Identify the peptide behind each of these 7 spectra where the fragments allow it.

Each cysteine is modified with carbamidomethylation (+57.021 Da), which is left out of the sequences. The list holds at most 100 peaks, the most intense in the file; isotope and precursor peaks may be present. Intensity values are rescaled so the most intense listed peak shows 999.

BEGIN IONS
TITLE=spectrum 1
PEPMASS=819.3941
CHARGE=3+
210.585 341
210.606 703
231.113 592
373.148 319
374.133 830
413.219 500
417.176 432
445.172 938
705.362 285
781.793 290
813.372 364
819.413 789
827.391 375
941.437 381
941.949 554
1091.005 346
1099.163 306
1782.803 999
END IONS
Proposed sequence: QFDALVESNSGEDLTEYNLRR, probability 60%
Observed mass: 2455.160 Da
Marked peaks:
mz,ion
1782.803,y15
445.172,b4-NH3
374.133,b3-NH3
941.437,y16++
827.391,y14++
1091.005,y19++
373.148,b3-H2O

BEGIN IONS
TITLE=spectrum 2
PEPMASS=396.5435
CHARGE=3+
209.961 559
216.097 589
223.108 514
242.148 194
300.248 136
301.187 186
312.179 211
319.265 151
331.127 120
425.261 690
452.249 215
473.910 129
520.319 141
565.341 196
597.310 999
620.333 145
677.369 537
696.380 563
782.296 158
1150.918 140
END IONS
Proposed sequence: YSGALVGDLHR, probability 90%
Modifications: none
Error: -0.7 ppm
Matched intensity: 57%
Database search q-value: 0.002
Observed mass: 1186.609 Da
Order not shown by the fragments: Y1-L5, G7-D8, H10-R11
Marked peaks:
mz,ion
597.310,y5
425.261,y3
216.097,int(SGA)
696.380,y6
223.108,a2
312.179,y2
242.148,int(GAL)

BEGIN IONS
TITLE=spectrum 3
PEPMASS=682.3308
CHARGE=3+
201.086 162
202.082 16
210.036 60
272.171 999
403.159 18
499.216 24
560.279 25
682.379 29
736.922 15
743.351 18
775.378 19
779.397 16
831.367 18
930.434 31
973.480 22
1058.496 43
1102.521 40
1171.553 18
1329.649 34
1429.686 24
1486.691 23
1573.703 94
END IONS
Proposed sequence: AESGGSNIQVETLEKDDPR, probability 90%
Modifications: none
Error: -0.2 ppm
Matched intensity: 72%
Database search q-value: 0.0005
Observed mass: 2043.971 Da
Order not shown by the fragments: A1-E2, S3-I8, Q9-V10, T12-D17, P18-R19
Marked peaks:
mz,ion
272.171,y2
201.086,b2
1102.521,y9
1329.649,y11
973.480,y8

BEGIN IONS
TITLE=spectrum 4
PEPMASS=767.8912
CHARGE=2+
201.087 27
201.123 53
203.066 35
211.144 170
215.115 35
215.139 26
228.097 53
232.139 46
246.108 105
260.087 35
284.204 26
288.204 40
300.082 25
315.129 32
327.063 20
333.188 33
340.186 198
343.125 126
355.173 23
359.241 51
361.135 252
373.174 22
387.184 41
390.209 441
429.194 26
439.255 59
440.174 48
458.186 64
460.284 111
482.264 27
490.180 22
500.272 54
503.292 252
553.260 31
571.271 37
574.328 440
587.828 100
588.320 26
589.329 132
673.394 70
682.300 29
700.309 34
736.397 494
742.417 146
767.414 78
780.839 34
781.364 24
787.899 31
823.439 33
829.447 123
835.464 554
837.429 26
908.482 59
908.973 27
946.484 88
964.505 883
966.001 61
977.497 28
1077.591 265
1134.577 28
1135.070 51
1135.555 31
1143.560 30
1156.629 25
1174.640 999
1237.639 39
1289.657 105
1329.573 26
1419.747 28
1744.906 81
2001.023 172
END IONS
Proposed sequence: TGSDPIEVFETAIR, probability 99%
Modifications: none
Error: +0.2 ppm
Matched intensity: 64%
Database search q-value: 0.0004
Observed mass: 1533.768 Da
Order not shown by the fragments: T1-S3, I13-R14
Marked peaks:
mz,ion
1174.640,y10
964.505,y8
835.464,y7
736.397,y6
1077.591,y9
361.135,b4
340.186,int(PIE)
211.144,int(PI)
589.329,y5
343.125,b4-H2O
460.284,y4
246.108,b3
1289.657,y11
587.828,y10++
946.484,y8-H2O
458.186,b5
439.255,int(PIEV)
228.097,b3-H2O
359.241,y3
440.174,b5-H2O
288.204,y2
571.271,b6
260.087,int(GSD)
203.066,int(SD)
700.309,b7
553.260,b6-H2O
682.300,b7-H2O
1156.629,y10-H2O
781.364,b8-H2O

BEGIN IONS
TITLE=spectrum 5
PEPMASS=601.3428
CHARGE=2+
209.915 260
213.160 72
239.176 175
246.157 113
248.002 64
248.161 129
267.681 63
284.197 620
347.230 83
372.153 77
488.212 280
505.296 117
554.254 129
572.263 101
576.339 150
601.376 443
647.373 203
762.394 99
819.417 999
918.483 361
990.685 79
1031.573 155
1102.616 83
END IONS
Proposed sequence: VALVGDAAGTVTK, probability 99%
Modifications: none
Error: -0.3 ppm
Matched intensity: 63%
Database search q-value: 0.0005
Observed mass: 1200.671 Da
Order not shown by the fragments: G9-T10, T12-K13
Marked peaks:
mz,ion
819.417,y9
284.197,b3
918.483,y10
647.373,y7
1031.573,y11
576.339,y6
248.161,y2
505.296,y5
762.394,y8
1102.616,y12
347.230,y3
213.160,int(LV)

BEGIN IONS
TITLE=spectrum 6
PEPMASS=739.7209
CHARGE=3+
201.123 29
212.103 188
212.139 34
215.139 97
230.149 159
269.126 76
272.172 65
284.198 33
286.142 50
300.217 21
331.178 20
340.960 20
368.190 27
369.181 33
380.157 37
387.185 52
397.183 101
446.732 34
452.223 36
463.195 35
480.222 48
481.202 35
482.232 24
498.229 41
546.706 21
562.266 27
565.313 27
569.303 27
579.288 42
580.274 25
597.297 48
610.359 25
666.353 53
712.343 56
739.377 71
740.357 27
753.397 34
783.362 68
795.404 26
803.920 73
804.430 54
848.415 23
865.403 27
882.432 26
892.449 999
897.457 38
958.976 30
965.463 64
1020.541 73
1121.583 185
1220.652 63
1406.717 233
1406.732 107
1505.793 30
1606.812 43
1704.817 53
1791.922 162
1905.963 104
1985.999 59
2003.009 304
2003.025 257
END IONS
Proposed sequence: TLPNGQTVGEVTKPETINYR, probability 99%
Modifications: none
Error: -1.3 ppm
Matched intensity: 66%
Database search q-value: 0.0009
Observed mass: 2216.141 Da
Order not shown by the fragments: T1-L2, G5-Q6, G9-E10, N18-R20
Marked peaks:
mz,ion
892.449,y7
2003.025,y18
212.103,int(PN)
1121.583,y9
1791.922,y16
230.149,int(TK)
1406.732,y12
1905.963,y17
397.183,int(PNGQ)
215.139,b2
269.126,int(PNG)
803.920,y14++
1020.541,y8
1220.652,y10
1985.999,y18-NH3
666.353,y5
387.185,int(TVGE)
597.297,int(PNGQTV)
1606.812,y14
498.229,int(PNGQT)
452.223,y3
446.732,y7++
753.397,y13++
212.139,int(TK-H2O)
284.198,a3
1505.793,y13
201.123,int(TV)
565.313,y4
795.404,y6

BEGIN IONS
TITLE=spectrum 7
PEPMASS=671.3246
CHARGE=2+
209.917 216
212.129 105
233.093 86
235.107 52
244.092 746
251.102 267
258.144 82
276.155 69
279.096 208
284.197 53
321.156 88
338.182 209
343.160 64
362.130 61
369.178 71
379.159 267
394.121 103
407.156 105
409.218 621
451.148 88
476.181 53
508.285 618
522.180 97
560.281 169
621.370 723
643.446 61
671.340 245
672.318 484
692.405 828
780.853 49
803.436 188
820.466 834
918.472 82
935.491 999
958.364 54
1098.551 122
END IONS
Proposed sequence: AGDYDQALVAYR, probability 99%
Modifications: none
Error: -1.1 ppm
Matched intensity: 79%
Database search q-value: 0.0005
Observed mass: 1340.635 Da
Order not shown by the fragments: A1-D3, Y11-R12
Marked peaks:
mz,ion
935.491,y8
820.466,y7
692.405,y6
244.092,b3
621.370,y5
409.218,y3
508.285,y4
251.102,int(DY-CO)
379.159,a4
338.182,y2
279.096,int(DY)
803.436,y7-NH3
1098.551,y9
407.156,b4
394.121,int(DYD)
522.180,b5
321.156,y2-NH3
918.472,y8-NH3
284.197,int(ALV)
235.107,int(AY)

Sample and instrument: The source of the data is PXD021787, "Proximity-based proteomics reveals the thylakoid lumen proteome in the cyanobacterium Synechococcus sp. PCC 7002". Species listed for the study: Synechococcus sp. and Picosynechococcus sp. PCC 7002. APEX2 proximity labelling was used to map the thylakoid lumen proteome of the cyanobacterium Synechococcus sp. PCC 7002. Biotinylated proteins from cells expressing lumen-targeted PsbU-APEX2 were compared with those from cells expressing cytoplasmic GFP-APEX2 (two independent samples each) by label-free proteomics. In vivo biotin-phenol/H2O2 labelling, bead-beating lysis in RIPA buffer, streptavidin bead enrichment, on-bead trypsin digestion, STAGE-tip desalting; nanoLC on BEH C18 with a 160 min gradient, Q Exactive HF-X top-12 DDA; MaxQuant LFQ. The digesting enzyme was trypsin. Acquisition instrument: Q Exactive HF-X. Fragment peaks have been charge-reduced to 1+ wherever their charge could be determined.